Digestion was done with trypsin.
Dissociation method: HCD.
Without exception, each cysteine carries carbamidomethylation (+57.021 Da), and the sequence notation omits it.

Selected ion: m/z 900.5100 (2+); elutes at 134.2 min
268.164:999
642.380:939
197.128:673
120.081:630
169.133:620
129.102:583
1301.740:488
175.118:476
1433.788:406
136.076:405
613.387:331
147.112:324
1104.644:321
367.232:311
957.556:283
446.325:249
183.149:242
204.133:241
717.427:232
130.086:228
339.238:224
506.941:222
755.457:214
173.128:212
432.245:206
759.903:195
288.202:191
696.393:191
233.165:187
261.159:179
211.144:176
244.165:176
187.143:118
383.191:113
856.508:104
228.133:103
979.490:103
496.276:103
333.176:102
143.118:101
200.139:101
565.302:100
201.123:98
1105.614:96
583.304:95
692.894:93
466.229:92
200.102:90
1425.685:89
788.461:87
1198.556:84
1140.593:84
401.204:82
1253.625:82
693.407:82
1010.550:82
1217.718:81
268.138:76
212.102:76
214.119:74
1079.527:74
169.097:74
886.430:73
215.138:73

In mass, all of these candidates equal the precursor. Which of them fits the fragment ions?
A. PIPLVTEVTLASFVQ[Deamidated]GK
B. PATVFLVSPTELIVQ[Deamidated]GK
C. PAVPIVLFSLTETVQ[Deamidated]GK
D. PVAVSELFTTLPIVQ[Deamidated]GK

Best fit: D
The b and y ion matches total 5 for A, 5 for B, 6 for C and 15 for D.

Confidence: very high
Marked peaks:
y1: 147.11
y2: 204.13
y3: 333.18
y4: 432.25
y6: 642.38
y7: 755.46
y8: 856.51
y9: 957.56
y11: 1217.72
y13: 1433.79
b2: 197.13
b3: 268.16
b4: 367.23
b6: 583.30
b7: 696.39
y1-18: 129.10
y1-17: 130.09
b6-18: 565.30
a2: 169.13
a4: 339.24
LP-28 internal: 183.15
TL-28 internal: 187.14
LP internal: 211.14
TL internal: 215.14
LF-28 internal: 233.17
LF internal: 261.16
PIVQ[Deamidated]G internal: 496.28
F immonium: 120.08